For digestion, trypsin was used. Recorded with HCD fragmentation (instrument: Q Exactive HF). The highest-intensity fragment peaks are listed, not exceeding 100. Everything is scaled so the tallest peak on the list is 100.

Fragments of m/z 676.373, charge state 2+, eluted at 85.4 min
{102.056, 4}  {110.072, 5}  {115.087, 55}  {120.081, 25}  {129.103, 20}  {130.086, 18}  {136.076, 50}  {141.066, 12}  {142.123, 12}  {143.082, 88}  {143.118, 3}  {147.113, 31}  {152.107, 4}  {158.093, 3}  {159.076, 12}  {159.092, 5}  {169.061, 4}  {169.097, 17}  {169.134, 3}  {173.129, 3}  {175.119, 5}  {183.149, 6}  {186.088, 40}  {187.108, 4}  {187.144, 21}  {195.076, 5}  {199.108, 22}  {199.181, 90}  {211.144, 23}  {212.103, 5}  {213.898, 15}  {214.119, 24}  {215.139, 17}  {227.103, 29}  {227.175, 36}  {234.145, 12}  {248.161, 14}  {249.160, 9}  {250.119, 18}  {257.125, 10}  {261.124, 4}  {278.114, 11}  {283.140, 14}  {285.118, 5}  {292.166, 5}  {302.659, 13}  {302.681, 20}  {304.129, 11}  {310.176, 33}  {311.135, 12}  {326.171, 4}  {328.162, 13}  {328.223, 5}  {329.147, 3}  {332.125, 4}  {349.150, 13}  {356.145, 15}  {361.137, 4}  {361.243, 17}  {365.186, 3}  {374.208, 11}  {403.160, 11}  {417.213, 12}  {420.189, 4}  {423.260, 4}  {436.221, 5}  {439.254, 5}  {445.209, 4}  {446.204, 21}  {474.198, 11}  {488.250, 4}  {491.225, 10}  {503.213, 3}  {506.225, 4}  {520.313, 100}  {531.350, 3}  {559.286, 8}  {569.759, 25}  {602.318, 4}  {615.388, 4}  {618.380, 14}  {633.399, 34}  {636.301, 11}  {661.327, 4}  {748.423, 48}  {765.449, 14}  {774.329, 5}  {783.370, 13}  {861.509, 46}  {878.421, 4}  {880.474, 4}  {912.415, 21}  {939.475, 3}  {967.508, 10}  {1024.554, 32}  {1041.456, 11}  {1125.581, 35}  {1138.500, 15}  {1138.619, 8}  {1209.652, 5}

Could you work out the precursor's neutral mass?
From (m/z − 1.00728) × 2 we get 1350.731 Da.

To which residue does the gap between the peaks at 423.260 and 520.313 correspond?
Measured gap 97.053 versus residue mass 97.053: a match to proline (P).

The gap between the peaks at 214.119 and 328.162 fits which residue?
The interval measures 114.043 and matches asparagine (N), residue mass 114.043.

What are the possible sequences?
1. AAANYLDLPLYK 90%

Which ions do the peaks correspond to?
y1 at 147.113, y2 at 310.176, y3 at 423.260, y4 at 520.313, y5 at 633.399, y6 at 748.423, y7 at 861.509, y9 at 1138.619, y10 at 1209.652, b2 at 143.082, b3 at 214.119, b4 at 328.162, b5 at 491.225, y1-H2O at 129.103, y1-NH3 at 130.086, y2-H2O at 292.166, b4-NH3 at 311.135, b5-NH3 at 474.198, a2 at 115.087, int. AAN at 257.125, int. DLP at 326.171, int. ANY at 349.150, int. PLY at 374.208, int. AANY at 420.189, int. LDLP at 439.254, int. NYLD at 506.225, imm Y at 136.076

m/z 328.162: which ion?
The peak at m/z 328.162 belongs to b4, i.e. the first 4 residues (AAAN), charge 1+.

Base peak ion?
m/z 520.313 is due to y4, that is, the last 4 residues (PLYK), charge 1+.